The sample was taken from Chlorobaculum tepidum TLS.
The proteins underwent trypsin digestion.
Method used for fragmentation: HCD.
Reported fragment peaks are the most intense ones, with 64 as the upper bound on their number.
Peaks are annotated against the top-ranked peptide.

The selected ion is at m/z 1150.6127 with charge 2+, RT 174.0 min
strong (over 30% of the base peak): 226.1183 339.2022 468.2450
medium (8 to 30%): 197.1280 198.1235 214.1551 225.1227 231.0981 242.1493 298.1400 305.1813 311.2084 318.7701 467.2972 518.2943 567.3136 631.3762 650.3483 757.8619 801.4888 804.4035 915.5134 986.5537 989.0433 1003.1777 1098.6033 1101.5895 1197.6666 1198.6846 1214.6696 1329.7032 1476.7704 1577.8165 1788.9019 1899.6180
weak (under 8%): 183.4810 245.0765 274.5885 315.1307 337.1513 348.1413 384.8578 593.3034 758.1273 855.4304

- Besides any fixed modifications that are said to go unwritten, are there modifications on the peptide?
  No, there is none to report.

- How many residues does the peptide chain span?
  Peptide length = 22 residues.

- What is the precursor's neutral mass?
  In daltons, 2299.211, from (m/z − 1.00728) × 2.

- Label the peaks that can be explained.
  {"y3": 305.18, "y5": 518.29, "y6": 631.38, "y8": 801.49, "y9": 915.51, "y10": 986.55, "y11": 1101.59, "y12": 1214.67, "y13": 1329.70, "y14": 1476.77, "y15": 1577.82, "y17-NH3": 1788.90, "internal PQI": 339.20, "internal PQIE": 468.25, "internal PQIEV": 567.31}

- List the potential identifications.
  GVPQIEVTFDIDANGILNVSAK
Chance of being right: 99%
Could also be: none found

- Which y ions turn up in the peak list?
  y3, y5, y6, y8, y9, y10, y11, y12, y13, y14 and y15.

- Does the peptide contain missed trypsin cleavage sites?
  Zero missed sites.